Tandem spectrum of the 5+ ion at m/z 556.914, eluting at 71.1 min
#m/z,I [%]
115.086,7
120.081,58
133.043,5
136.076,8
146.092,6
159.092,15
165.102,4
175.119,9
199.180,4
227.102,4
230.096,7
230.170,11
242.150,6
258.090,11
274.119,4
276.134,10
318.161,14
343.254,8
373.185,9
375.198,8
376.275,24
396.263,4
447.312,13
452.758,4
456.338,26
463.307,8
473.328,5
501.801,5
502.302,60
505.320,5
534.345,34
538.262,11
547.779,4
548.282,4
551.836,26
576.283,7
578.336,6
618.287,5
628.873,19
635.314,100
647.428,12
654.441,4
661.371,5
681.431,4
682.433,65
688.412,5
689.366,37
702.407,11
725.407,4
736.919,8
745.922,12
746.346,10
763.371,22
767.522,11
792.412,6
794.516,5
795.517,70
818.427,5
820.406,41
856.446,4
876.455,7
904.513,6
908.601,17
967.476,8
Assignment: (tmt)-GK(tmt)FPDVPGFSWVTPC(cam)ISAK(tmt) (prob. 99%)
Chemical formula: C122[13C]12H205N26[15N]3O32S | Monoisotopic mass: 2779.5340 Da | Share of listed intensity explained: 39% | Protein: Arginase-1 (Arg1, Q61176) | Species: Mus musculus
Assigned peaks:
m/z 120.08: imm. F
m/z 133.04: imm. C(cam)
m/z 159.09: imm. W
m/z 230.17: cleaved tag
m/z 373.19: internal-SWV
m/z 376.28: y1
m/z 396.26: b3(2+)
m/z 447.31: y2
m/z 452.76: y6(2+)
m/z 502.30: b5(2+)
m/z 534.35: y3
m/z 551.84: b6(2+)
m/z 628.87: b8(2+)
m/z 647.43: y4
m/z 689.37: y10(2+)
m/z 702.41: b9(2+)
m/z 736.92: b10-H2O(2+)
m/z 745.92: b10(2+)
m/z 904.51: y6

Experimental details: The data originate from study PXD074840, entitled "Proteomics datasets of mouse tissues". Sampled organism(s): Mus musculus. Recorded for this sample: strain: C57BL/6N; sex: male and female mixed in TMT set. Enzyme: trypsin. Instrument = Orbitrap Exploris 240; fragmentation = HCD.